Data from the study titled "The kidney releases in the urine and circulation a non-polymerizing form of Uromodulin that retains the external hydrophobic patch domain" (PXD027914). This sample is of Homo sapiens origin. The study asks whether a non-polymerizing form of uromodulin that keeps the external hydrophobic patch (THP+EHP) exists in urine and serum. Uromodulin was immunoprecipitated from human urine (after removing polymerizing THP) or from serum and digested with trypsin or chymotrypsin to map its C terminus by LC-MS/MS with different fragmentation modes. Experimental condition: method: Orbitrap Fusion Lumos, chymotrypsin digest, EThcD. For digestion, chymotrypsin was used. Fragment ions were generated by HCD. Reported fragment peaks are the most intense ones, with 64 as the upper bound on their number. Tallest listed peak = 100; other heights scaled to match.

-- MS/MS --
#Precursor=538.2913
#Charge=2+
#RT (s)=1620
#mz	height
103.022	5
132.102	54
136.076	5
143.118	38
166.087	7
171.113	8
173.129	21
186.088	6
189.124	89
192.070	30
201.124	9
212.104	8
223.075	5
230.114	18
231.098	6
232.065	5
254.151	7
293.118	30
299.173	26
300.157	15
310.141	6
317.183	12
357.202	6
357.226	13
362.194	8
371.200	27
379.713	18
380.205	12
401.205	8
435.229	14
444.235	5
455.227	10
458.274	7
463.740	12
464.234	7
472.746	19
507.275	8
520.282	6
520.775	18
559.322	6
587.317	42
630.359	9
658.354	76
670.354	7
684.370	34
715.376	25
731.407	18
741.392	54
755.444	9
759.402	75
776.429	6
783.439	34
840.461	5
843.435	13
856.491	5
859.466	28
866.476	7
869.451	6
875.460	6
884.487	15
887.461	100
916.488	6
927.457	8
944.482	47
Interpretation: SLRTEATQGL 99%
Elemental formula: C44H78N14O17 | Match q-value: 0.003 | Protein match: Agrin (AGRN, O00468) | Neutral mass: 1074.568 Da | Stretches of unproven order: S1-L2
Assigned peaks:
m/z 887.461: b8
m/z 189.124: y2
m/z 658.354: b6
m/z 759.402: b7
m/z 132.102: y1
m/z 741.392: b7-H2O
m/z 944.482: b9
m/z 587.317: b5
m/z 859.466: a8
m/z 371.200: b7-H2O(2+)
m/z 299.173: y3-H2O
m/z 173.129: a2
m/z 472.746: b9(2+)
m/z 731.407: a7
m/z 230.114: int TQ
m/z 300.157: y3-NH3
m/z 435.229: b8-H2O(2+)
m/z 357.226: b3
m/z 380.205: b7(2+)
m/z 317.183: y3
m/z 463.740: b9-H2O(2+)
m/z 201.124: b2
m/z 630.359: a6
m/z 927.457: b9-NH3
m/z 401.205: y4-NH3
m/z 212.104: int TQ-H2O
m/z 171.113: y2-H2O
m/z 464.234: b9-NH3(2+)
m/z 458.274: b4
m/z 186.088: int QG
m/z 916.488: a9
m/z 875.460: y8
m/z 231.098: int TE
m/z 869.451: b8-H2O
m/z 559.322: a5
m/z 444.235: b8(2+)